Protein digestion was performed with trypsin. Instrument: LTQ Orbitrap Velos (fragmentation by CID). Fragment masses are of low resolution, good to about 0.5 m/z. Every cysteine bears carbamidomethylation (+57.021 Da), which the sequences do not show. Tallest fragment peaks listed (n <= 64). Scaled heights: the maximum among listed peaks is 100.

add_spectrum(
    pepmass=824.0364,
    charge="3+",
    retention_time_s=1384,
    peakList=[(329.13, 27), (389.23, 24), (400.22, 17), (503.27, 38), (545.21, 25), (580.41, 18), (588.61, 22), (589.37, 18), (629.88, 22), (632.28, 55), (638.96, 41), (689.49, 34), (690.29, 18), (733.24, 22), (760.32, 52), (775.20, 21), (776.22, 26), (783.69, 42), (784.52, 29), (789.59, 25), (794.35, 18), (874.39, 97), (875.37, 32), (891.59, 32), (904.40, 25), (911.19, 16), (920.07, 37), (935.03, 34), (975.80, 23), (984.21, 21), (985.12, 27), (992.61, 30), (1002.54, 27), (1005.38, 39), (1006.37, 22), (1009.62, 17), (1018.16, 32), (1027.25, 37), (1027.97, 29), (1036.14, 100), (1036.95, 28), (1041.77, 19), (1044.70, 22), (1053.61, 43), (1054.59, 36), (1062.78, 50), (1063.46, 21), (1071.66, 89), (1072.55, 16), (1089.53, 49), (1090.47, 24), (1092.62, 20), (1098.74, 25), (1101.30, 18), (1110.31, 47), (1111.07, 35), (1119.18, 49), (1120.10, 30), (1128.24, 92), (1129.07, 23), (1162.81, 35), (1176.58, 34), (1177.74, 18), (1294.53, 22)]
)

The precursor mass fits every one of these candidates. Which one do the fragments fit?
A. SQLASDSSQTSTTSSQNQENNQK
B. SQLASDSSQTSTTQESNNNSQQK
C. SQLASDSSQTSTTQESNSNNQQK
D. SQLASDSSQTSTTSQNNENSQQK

Which one? A, SQLASDSSQTSTTSSQNQENNQK.

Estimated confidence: 99%
Labelled peaks: 389.23 y3 +NQK; 503.27 y4 +N; 632.28 y5 +E; 760.32 y6 +Q; 874.39 y7 +N; 1002.54 y8 +Q; 1089.53 y9 +S; 545.21 y9++; 1176.58 y10 +S; 733.24 y13++ +STT; 783.69 y14++ +T; 891.59 y16++ +SQ; 935.03 y17++ +S; 992.61 y18++ +D; 1036.14 y19++ +S; 1071.66 y20++ +A; 1128.24 y21++ +L; 329.13 b3 +SQL; 400.22 b4 +A; 776.22 b8; 904.40 b9 +Q; 1005.38 b10 +T; 1092.62 b11 +S; 1294.53 b13 +TT; 920.07 b18++; 1041.77 b20++ +EN; 1098.74 b21++ +N; 1162.81 b22++ +Q; 638.96 b13-H2O++ or y11++; 875.37 y7 13C; 1006.37 b10 13C; 1090.47 y9 13C; 1177.74 y10 13C